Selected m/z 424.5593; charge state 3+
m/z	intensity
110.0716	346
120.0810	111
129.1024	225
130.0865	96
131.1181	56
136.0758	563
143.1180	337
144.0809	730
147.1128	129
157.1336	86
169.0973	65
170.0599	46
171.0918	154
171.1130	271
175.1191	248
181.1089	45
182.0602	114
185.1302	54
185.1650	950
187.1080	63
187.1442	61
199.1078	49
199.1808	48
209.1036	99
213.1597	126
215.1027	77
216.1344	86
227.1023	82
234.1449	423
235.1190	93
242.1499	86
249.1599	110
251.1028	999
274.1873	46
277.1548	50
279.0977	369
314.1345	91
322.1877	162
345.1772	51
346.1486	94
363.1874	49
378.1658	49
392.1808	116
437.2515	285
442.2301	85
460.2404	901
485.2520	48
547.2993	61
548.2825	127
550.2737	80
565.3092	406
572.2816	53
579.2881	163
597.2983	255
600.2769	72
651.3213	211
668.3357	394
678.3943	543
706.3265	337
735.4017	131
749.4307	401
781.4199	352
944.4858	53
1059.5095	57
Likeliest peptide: LVDYLAHPESK (secure, 99%)
PTMs: none; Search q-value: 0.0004; Stretches of unproven order: L1-V2
Peak assignments:
immonium H: 110.0716
y1-H2O: 129.1024
y1-NH3: 130.0865
immonium Y: 136.0758
y1: 147.1128
internal-LA-CO: 157.1336
internal-AH-CO: 181.1089
internal-LA: 185.1302
a2: 185.1650
internal-VD-CO: 187.1080
internal-PE-CO: 199.1078
internal-AH: 209.1036
b2: 213.1597
internal-VD: 215.1027
y2-H2O: 216.1344
internal-PE: 227.1023
y2: 234.1449
internal-HP: 235.1190
internal-YL-CO: 249.1599
internal-DY-CO: 251.1028
internal-YL: 277.1548
internal-DY: 279.0977
internal-PES: 314.1345
internal-LAH: 322.1877
y3-H2O: 345.1772
y3: 363.1874
internal-VDY: 378.1658
internal-DYL: 392.1808
y4-H2O: 442.2301
y4: 460.2404
internal-YLAH: 485.2520
y5-H2O: 579.2881
y5: 597.2983
y6: 668.3357
y7: 781.4199
y8: 944.4858
y9: 1059.5095

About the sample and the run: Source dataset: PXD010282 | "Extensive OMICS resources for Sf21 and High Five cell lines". Species in the dataset: Spodoptera frugiperda and Trichoplusia ni. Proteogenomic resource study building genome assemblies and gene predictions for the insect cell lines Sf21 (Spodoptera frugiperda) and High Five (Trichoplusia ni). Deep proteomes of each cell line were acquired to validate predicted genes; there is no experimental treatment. Conditions of this sample: strain: Sf21; material: cells; extract: tryptic peptides, high pH reversed-phase prefractionated; method: MaxQuant Andromeda peak list, HCD FTMS. The peptides come from proteins digested with trypsin. The peak lists were processed by MaxQuant, which moves fragments of known charge to their 1+ m/z.